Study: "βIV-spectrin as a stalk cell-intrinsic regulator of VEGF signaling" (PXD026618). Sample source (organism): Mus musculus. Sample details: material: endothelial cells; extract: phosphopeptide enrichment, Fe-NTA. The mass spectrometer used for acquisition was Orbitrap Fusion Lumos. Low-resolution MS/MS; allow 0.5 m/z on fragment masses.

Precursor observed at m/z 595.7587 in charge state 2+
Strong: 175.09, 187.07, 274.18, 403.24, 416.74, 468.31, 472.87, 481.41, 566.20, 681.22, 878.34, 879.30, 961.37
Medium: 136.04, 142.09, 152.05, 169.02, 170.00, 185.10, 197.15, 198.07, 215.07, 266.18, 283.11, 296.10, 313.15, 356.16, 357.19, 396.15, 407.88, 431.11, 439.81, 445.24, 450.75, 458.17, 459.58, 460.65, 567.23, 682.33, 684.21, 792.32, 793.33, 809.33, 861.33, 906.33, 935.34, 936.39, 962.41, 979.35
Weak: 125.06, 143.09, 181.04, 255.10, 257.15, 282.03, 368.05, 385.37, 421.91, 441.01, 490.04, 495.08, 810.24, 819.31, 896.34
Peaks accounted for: 175.09: y1, 274.18: y2, 403.24: y3, 566.20: y4, 681.22: y5, 809.33: y6, 215.07: b2, 257.15: y2-17, 792.32: y6-17, 878.34: y7-98, 979.35: y8-98, 197.15: b2-18, 819.31: b7-98, 187.07: a2, 136.04: imm Y, 567.23: y4 iso1, 682.33: y5 iso1, 793.33: y6-17 iso1, 810.24: y6 iso1, 879.30: y7-98 iso1
Peptide: LTS[+79.9663]QDYEVR
ID confidence: highly likely, 90%
Other candidates: LT[+79.9663]SQDYEVR [less likely, 5%]
Chemical formula: C47H76N13O21P | Monoisotopic mass: 1189.5016 Da | Share of listed intensity explained: 45% | Bond coverage: 7 of 8 | From protein: Chromodomain-helicase-DNA-binding protein 8 (Chd8, Q09XV5) | Position in protein: 2038-2046 | Species: Mus musculus | Precursor neutral mass: 1189.503 Da | Residues whose order the peaks leave open: L1-T2